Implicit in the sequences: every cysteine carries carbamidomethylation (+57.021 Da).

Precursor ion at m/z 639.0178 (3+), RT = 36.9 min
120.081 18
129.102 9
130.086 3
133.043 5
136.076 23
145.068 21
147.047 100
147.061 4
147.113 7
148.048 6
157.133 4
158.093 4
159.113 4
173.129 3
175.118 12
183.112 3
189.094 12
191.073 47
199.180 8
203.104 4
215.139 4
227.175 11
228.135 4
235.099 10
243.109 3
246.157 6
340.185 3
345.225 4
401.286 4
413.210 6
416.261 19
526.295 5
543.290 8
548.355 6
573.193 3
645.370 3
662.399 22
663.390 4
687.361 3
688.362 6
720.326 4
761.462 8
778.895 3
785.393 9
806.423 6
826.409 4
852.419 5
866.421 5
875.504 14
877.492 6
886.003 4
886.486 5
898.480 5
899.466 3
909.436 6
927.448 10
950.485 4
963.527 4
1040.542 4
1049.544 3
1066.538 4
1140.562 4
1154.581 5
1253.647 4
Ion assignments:
immonium F 120.081
y1-NH3+ 158.093
y1+ 175.118
b6-H2O++ 340.185
y3+ 401.286
b4+ 543.290
y4+ 548.355
y5-NH3+ 645.370
y5+ 662.399
y6+ 761.462
b7+ 826.409
y7+ 875.504
y15-NH3++ 877.492
y15++ 886.003
b8-H2O+ 909.436
b8+ 927.448
b9+ 1040.542
b10+ 1154.581
b11+ 1253.647
Peptide candidates:
* [Carbamyl]-TELRPGETLNVNFLLR: leaning, 80%
Precursor neutral mass: 1914.032 Da

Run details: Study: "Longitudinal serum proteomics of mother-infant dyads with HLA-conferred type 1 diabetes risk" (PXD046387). Taxon: Homo sapiens. Sample details: material: cord blood serum; clinical group: HLA-conferred type 1 diabetes risk; time: birth. Digestion protease: trypsin. The fragmentation method was HCD, and the measurements were made on Q Exactive HF.